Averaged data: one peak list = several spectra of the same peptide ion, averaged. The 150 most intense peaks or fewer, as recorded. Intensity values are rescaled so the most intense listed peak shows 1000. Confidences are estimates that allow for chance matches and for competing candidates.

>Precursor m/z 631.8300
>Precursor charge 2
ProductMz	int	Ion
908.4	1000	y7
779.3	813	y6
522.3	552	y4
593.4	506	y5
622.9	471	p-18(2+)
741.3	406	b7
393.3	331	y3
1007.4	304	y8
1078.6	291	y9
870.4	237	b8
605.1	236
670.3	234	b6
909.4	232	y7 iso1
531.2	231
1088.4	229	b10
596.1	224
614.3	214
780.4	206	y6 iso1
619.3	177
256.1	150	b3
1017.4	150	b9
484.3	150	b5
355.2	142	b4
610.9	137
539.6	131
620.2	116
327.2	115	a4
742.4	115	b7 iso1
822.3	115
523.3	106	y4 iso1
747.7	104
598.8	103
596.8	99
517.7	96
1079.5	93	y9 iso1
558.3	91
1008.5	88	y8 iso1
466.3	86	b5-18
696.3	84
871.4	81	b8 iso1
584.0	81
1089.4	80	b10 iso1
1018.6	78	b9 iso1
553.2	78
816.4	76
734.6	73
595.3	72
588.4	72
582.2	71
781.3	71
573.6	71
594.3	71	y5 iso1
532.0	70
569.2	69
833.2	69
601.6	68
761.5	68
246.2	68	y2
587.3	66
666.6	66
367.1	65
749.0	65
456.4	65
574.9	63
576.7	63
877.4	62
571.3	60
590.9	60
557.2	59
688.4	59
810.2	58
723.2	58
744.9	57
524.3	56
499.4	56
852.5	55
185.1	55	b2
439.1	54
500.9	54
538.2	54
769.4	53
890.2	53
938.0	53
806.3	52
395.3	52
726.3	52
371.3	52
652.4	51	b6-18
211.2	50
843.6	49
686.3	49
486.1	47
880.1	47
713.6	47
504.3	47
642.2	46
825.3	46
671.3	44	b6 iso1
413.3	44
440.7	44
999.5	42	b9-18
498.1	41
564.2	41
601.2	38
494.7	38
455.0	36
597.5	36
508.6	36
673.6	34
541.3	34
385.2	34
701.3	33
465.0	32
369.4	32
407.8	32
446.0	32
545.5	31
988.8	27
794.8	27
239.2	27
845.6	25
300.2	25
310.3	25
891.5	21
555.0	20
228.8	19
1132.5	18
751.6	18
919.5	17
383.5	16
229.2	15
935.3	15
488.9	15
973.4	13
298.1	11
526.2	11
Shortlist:
  ALAVEWAEFAR - 0.99
Modified residues: none
Molecular formula: C59H87N15O16
Theoretical neutral mass: 1261.6455 Da
Taxon: Schizosaccharomyces pombe
Residues whose order the peaks leave open: A1-L2

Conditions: Origin (species): Schizosaccharomyces pombe. The peptide ions were fragmented by CID. Fragments were measured at unit resolution, so match them within 0.5 m/z.